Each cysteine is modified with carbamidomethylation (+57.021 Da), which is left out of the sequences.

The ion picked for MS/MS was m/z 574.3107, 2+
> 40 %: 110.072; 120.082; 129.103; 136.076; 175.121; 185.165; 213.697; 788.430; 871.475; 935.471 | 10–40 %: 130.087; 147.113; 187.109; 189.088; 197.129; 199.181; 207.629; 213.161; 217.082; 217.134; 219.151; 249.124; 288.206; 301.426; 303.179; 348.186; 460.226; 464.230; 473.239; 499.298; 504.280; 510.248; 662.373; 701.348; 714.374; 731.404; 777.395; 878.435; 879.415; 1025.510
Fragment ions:
* 175.121 = y1
* 504.280 = y4
* 731.404 = y6
* 788.430 = y7
* 935.471 = y8
* 213.161 = b2
* 714.374 = y6-17
* 185.165 = a2
Sequence: VLM[+15.9949]GNIEISR (99%)
Modified residues: oxidation on M3
Theoretical neutral mass: 1146.6067 Da
Error: +0.1 ppm
Explained intensity: 24%
Bonds covered: 5 of 9
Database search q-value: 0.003
Protein: X-prolyl aminopeptidase (aminopeptidase P) 2, membrane-bound (xpnpep2, Q6ZM25)
Location: 509-518
Neutral mass: 1146.607 Da
Order not shown by the fragments: V1-L2, N5-I6, E7-S9

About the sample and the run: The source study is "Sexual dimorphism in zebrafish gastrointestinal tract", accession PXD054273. Taxonomy: Danio rerio. Sample conditions: material: gastrointestinal tract. Digestion of the proteins employed trypsin. Instrument and fragmentation method: Q Exactive HF, HCD.